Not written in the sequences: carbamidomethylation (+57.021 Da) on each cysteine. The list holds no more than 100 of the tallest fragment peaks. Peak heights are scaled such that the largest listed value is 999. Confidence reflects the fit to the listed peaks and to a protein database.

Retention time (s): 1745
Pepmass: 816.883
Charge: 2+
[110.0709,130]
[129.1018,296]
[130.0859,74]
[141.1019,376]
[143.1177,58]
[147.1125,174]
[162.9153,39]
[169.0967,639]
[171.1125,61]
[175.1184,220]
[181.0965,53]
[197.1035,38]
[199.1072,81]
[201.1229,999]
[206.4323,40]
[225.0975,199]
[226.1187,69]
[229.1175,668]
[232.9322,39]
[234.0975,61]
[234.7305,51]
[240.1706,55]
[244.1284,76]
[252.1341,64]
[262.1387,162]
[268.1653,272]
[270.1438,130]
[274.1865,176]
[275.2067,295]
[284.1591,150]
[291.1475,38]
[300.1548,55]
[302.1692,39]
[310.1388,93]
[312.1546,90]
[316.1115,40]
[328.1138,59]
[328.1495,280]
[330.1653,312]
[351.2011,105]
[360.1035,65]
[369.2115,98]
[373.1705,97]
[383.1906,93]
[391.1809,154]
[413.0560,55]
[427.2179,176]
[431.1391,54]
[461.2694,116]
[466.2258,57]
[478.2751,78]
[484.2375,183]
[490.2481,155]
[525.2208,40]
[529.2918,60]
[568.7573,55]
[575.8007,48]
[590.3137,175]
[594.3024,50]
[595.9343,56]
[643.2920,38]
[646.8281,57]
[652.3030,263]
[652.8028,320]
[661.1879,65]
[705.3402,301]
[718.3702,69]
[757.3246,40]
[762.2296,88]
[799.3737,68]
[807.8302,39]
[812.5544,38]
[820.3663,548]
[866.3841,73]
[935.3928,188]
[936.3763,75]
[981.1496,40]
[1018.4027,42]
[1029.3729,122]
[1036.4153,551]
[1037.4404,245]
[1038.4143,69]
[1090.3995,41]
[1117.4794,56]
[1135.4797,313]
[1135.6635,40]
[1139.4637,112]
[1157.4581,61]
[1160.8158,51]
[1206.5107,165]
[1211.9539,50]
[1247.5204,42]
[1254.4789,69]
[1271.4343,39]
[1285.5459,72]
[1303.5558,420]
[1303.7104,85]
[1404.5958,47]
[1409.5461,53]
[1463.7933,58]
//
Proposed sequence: DLTPAVTDN[+0.9840]DEADKK [secure, 99%]
Modified residues: deamidation on N9
Theoretical neutral mass: 1631.7526 Da
Intensity explained: 43%
From protein: Selenocysteine-specific elongation factor (EEFSEC, P57772)
Protein's organism: Homo sapiens
Order not shown by the fragments: D1-L2, A5-T7, A12-D13
Peak labels: 201.1229 [a2+], 229.1175 [b2+], 820.3663 [y7+], 652.8028 [y12++ isotope], 330.1653 [b3+], 705.3402 [y6+], 129.1018 [y1-H2O+], 275.2067 [y2+], 268.1653 [internal-PAV], 652.3030 [y12++], 935.3928 [y8+], 484.2375 [internal-PAVTD], 427.2179 [b4+], 590.3137 [y5+], 147.1125 [y1+], 270.1438 [internal-TPA], 461.2694 [y4+], 369.2115 [internal-TPAV], 312.1546 [b3-H2O+], 130.0859 [y1-NH3+], 360.1035 [internal-N[+0.9840]DE], 252.1341 [internal-TPA-H2O], 431.1391 [internal-N[+0.9840]DEA], 316.1115 [internal-DEA], 302.1692 [a3+], 643.2920 [y12-H2O++]

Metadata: The sample originates from Homo sapiens. The sample: clinical group: histologically normal; time: adult; material: CD8+ T cells; extract: basic reversed-phase peptide fractionation; method: basic reversed-phase fractionation, LTQ Orbitrap Elite; fraction: 13. enzyme=trypsin. Which fragmentation method? HCD.